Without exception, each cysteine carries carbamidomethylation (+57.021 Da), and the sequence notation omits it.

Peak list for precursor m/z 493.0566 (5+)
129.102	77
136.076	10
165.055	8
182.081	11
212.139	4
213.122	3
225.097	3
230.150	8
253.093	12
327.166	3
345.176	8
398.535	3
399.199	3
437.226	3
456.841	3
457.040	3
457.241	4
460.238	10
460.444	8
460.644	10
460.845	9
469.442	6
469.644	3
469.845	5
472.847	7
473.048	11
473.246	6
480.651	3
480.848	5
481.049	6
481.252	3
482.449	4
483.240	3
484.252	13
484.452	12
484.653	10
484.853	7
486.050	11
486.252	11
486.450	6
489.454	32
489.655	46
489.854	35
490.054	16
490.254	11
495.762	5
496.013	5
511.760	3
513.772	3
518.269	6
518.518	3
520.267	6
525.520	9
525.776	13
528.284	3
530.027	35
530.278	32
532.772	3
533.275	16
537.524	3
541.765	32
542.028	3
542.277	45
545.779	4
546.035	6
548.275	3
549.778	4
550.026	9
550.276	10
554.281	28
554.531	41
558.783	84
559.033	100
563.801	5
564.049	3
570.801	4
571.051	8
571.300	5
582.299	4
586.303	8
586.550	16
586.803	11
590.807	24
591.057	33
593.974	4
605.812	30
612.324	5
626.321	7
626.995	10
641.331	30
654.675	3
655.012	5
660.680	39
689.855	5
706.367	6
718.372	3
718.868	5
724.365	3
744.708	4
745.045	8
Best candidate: TKDHTVRSTGPAKSRDGERTVY
How sure: 99%
Formula: C102H169N35O36
Monoisotopic mass: 2460.2469 Da
Fragment ions: imm. Y = 136.076 | y1+ = 182.081 | b2-H2O+ = 212.139 | b2-NH3+ = 213.122 | b2+ = 230.150 | b3-H2O+ = 327.166 | b3+ = 345.176 | y12+++ = 460.238 | y21^5 = 472.847 | y21^5 13C = 473.048 | y21^5 13C2 = 473.246 | precursor-H2O^5 = 489.454 | precursor-NH3^5 = 489.655 | precursor-NH3^5 13C = 489.854 | precursor-NH3^5 13C2 = 490.054 | precursor-NH3^5 13C3 = 490.254 | b9++ = 513.772 | b10-H2O++ = 533.275 | y9++ = 541.765 | b10++ = 542.277 | b11-NH3++ = 582.299 | b11++ = 590.807 | y16+++ = 593.974 | y10++ = 605.812 | b12++ = 626.321 | y17+++ = 626.995 | y11++ = 641.331 | y18+++ = 660.680 | y12++ = 689.855 | y19+++ = 706.367 | y13++ = 718.372 | y13++ 13C = 718.868 | y6+ = 724.365 | y20+++ = 744.708 | y20+++ 13C = 745.045

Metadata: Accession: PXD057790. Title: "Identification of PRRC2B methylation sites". Sample: Homo sapiens. Conditions of this sample: strain: HEK 293T; extract: chymotrypsin digest. Protease: chymotrypsin. Note that the data were acquired on Q Exactive with HCD fragmentation.